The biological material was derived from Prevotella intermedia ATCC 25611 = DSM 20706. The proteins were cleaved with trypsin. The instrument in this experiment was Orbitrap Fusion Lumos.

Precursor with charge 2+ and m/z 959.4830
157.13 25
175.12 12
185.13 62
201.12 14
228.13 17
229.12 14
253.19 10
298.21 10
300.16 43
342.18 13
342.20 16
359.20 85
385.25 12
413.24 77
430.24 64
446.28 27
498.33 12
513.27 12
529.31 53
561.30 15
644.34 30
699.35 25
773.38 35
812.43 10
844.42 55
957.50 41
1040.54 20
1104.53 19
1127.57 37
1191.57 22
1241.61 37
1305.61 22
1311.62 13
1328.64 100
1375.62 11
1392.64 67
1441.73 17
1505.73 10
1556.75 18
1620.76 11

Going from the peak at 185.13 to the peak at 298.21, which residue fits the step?
The residue mass of leucine or isoleucine (L/I) is 113.08, which matches the gap of 113.08.

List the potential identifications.
IALDISNSM[+15.9949]LAEDVAPSR [99%]

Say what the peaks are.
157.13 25 a2
175.12 12 y1
185.13 62 b2
201.12 14 internal-IS
228.13 17 ?
229.12 14 internal-LD
253.19 10 ?
298.21 10 b3
300.16 43 internal-ALD
342.18 13 y3-NH3
342.20 16 internal-LDI
359.20 85 y3
385.25 12 a4
413.24 77 b4
430.24 64 y4
446.28 27 ?
498.33 12 ?
513.27 12 ?
529.31 53 y5
561.30 15 ?
644.34 30 y6
699.35 25 ?
773.38 35 y7
812.43 10 ?
844.42 55 y8
957.50 41 y9
1040.54 20 y10-CH4SO
1104.53 19 y10
1127.57 37 b11-H2O
1191.57 22 y11
1241.61 37 y12-CH4SO
1305.61 22 y12
1311.62 13 ?
1328.64 100 y13-CH4SO
1375.62 11 y13-NH3
1392.64 67 y13
1441.73 17 y14-CH4SO
1505.73 10 y14
1556.75 18 y15-CH4SO
1620.76 11 y15

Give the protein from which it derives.
Uncharacterized protein (CTM46_09820, A0A2D3LMK8), residues 94 to 111; the same sequence is also encoded elsewhere (other genes: 7).

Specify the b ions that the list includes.
b2, b3 and b4.

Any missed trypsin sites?
There are none.